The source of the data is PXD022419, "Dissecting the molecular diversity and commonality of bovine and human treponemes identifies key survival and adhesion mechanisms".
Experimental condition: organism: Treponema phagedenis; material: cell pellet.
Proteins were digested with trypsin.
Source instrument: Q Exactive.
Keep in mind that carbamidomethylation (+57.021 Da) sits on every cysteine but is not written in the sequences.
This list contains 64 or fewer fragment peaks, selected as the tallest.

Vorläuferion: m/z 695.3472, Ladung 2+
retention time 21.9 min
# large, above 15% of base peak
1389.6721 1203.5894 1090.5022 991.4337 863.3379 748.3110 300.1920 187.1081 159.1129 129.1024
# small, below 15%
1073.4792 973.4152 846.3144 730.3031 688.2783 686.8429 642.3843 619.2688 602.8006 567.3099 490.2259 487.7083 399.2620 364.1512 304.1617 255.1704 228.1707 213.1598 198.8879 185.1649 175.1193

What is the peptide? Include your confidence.
SVIVKDEEGEER (firm)

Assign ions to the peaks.
ion	m/z
a(2)	159.1129
y(1)	175.1193
internal VI-CO	185.1649
b(2)	187.1081
internal VI	213.1598
internal VK	228.1707
b(3)	300.1920
y(2)	304.1617
b(4)	399.2620
y(8)-NH3++	487.7083
y(4)	490.2259
y(5)	619.2688
b(6)	642.3843
y(6)-H2O	730.3031
y(6)	748.3110
y(7)-NH3	846.3144
y(7)	863.3379
y(8)-H2O	973.4152
y(8)	991.4337
y(9)-NH3	1073.4792
y(9)	1090.5022
y(10)	1203.5894

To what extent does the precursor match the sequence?
Error +1.1 ppm vs. calculated m/z 695.3464.

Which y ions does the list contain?
y1, y2, y4, y5, y6, y7, y8, y9 and y10.